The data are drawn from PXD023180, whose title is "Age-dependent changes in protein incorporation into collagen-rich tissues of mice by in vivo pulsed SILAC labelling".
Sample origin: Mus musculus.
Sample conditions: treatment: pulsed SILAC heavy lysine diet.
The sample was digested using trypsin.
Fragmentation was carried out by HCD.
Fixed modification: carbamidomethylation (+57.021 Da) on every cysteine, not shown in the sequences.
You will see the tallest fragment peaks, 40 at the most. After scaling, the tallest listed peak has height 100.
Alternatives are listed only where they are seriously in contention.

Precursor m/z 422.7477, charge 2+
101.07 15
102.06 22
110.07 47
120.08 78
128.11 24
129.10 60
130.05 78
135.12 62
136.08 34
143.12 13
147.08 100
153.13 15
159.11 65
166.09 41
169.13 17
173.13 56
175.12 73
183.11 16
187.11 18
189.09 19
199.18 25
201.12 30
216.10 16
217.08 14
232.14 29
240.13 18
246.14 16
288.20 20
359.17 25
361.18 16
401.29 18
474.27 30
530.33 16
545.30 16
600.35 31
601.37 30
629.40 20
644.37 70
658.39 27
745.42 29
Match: VTGLIEGR
Probability: 99%
Competing matches: none
Mods: none
Molecular formula: C36H65N11O12
Calculated mass: 843.4814 Da
Precursor error: -0.7 ppm
Matched intensity: 29%
Taxon: Mus musculus
Observed mass: 843.481 Da
Specificity: one end was not made by the enzyme
Marked peaks: 102.06 = immonium E | 173.13 = a(2) | 175.12 = y(1) | 183.11 = b(2)-H2O | 201.12 = b(2) | 232.14 = y(2) | 240.13 = b(3)-H2O | 361.18 = y(3) | 474.27 = y(4) | 644.37 = y(6) | 745.42 = y(7)